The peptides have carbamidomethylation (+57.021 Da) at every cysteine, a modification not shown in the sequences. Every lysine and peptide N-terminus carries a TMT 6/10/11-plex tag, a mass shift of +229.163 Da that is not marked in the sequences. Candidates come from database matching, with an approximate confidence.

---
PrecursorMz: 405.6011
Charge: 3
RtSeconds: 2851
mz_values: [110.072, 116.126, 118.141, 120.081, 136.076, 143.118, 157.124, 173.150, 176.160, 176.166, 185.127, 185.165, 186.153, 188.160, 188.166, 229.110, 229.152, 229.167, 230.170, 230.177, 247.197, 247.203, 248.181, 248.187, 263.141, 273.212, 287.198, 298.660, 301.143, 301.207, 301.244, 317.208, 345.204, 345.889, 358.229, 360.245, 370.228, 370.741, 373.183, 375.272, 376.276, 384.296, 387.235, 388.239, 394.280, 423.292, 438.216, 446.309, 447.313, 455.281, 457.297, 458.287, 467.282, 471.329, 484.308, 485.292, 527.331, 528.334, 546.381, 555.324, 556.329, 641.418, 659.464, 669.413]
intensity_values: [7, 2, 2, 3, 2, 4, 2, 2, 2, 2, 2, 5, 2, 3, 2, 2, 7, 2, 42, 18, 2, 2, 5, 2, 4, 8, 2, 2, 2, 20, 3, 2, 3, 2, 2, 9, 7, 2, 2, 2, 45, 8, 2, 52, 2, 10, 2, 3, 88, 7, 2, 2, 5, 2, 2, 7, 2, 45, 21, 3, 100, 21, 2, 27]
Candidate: ASPALVAK (99%)
Monoisotopic mass: 1213.7800 Da
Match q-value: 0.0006
Protein match: Signal transducing adapter molecule 1 (STAM, Q92783)
Protein positions: 155-162
Ions assigned: y1 = 376.276 | y2 = 447.313 | y3 = 546.381 | y4 = 659.464 | b1 = 301.207 | b2 = 388.239 | b3 = 485.292 | b4 = 556.329 | b5 = 669.413 | b2-H2O = 370.228 | b3-H2O = 467.282 | a1 = 273.212 | a2 = 360.245 | a3 = 457.297 | a4 = 528.334 | a5 = 641.418 | internal AL = 185.127 | whole tag = 230.170

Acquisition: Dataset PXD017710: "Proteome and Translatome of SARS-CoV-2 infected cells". Species sampled: Homo sapiens. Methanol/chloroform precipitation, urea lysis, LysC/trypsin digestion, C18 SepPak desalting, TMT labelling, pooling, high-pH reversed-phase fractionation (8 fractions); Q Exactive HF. The sample: run type: fraction series; material: cells; fraction: 6. Digest: trypsin. MS/MS on Q Exactive HF, fragmentation by HCD.